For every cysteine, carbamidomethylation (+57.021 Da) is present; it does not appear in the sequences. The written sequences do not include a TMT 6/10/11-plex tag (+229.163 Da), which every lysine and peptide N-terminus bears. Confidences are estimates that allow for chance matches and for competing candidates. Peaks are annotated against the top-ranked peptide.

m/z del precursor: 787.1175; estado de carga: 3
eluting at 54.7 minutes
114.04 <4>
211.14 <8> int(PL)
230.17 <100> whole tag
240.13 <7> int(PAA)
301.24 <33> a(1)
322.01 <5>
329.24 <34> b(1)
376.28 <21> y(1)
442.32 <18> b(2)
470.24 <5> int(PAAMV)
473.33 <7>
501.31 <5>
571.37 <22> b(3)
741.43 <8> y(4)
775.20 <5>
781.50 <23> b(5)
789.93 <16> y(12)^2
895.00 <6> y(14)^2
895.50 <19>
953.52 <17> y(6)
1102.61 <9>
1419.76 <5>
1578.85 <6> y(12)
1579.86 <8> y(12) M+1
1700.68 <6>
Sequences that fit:
  VIEPLPAAMVRPDTTYK: 90%
Error: -3.4 ppm | Backbone bonds with an ion: 7 of 16 | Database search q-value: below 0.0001 | Observed mass: 2358.331 Da | Residues whose order the peaks leave open: P4-L5, P6-R11, P12-D13, T14-Y16

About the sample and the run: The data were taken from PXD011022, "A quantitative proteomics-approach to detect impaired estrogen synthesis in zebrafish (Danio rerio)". The sample was taken from Danio rerio. Recorded for this sample: material: testis; time: 21 days exposure. The proteins underwent trypsin digestion. MS/MS acquired on Q Exactive.